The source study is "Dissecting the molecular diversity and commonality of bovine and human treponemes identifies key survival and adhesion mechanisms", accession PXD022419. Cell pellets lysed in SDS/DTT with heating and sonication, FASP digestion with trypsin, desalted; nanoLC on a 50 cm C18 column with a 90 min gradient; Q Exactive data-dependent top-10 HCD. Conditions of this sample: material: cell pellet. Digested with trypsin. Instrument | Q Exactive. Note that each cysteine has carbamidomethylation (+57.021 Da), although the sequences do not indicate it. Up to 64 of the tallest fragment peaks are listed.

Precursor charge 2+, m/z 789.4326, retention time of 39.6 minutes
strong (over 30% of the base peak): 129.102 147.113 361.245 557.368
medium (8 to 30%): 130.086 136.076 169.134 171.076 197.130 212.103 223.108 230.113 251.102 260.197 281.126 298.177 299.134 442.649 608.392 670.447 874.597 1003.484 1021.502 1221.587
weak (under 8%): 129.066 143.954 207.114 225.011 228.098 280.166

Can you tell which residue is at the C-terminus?
That is lysine (K).

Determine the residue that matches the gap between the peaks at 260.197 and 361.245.
The peaks are 101.048 apart, matching threonine (T) with residue mass 101.048.

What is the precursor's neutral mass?
1576.851 Da, obtained as 2 × (m/z − 1.00728).

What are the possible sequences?
1. AGTSYADNKLPVTIK (confident, 99%)

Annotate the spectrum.
| m/z | ion |
|---|---|
| 129.066 | b2+ |
| 129.102 | y1-H2O+ |
| 130.086 | y1-NH3+ |
| 136.076 | Y immonium |
| 147.113 | y1+ |
| 169.134 | int PV-CO |
| 197.130 | int PV |
| 212.103 | b3-H2O+ |
| 223.108 | int SY-CO |
| 230.113 | b3+ |
| 251.102 | int SY |
| 260.197 | y2+ |
| 280.166 | int PVT-H2O |
| 298.177 | int PVT |
| 299.134 | b4-H2O+ |
| 361.245 | y3+ |
| 557.368 | y5+ |
| 670.447 | y6+ |
| 1003.484 | b10-H2O+ |
| 1021.502 | b10+ |

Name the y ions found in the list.
y1, y2, y3, y5 and y6.